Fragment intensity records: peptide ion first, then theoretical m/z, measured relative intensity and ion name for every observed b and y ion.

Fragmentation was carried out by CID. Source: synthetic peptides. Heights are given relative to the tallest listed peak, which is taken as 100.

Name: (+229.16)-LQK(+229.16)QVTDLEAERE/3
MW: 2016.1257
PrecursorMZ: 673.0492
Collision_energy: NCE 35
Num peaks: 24
304.162 10 y2
343.254 7 b1
414.789 13 b3²⁺
433.204 1 y3
471.313 6 b2
478.818 25 b4²⁺
504.241 24 y4
528.352 16 b5²⁺
578.876 11 b6²⁺
633.284 5 y5
636.390 100 b7²⁺
692.932 11 b8²⁺
746.368 61 y6
757.453 81 b9²⁺
773.917 8 y11²⁺
792.972 13 b10²⁺
828.571 4 b3
837.947 22 y12²⁺
857.493 41 b11²⁺
861.395 7 y7
956.629 1 b4
962.443 17 y8
1061.511 6 y9
1189.570 4 y10

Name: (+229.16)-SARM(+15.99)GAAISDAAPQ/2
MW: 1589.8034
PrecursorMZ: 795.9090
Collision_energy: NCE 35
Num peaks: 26
244.129 23 y2
315.166 4 y3
317.202 1 b1
386.203 1 y4
502.281 3 b8²⁺
544.340 5 b3
545.797 2 b9²⁺
588.262 1 y6
602.293 7 y12²⁺
603.311 100 b10²⁺
638.829 28 b11²⁺
674.348 83 b12²⁺
691.376 6 b4
701.346 4 y7
722.874 15 b13²⁺
748.397 3 b5
772.384 7 y8
819.434 3 b6
890.472 5 b7
1003.556 6 b8
1090.588 2 b9
1203.579 1 y12
1205.615 8 b10
1274.616 2 y13
1276.652 5 b11
1347.689 47 b12

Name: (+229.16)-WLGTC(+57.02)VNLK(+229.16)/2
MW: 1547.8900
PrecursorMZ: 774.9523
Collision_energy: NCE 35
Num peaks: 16
376.276 31 y1
416.250 54 b1
489.360 18 y2
529.334 38 b2
586.355 31 b3
603.403 28 y3
687.403 21 b4
702.471 18 y4
847.433 18 b5
862.502 28 y5
946.502 18 b6
963.549 23 y6
1020.571 100 y7
1060.545 26 b7
1133.655 72 y8
1173.629 21 b8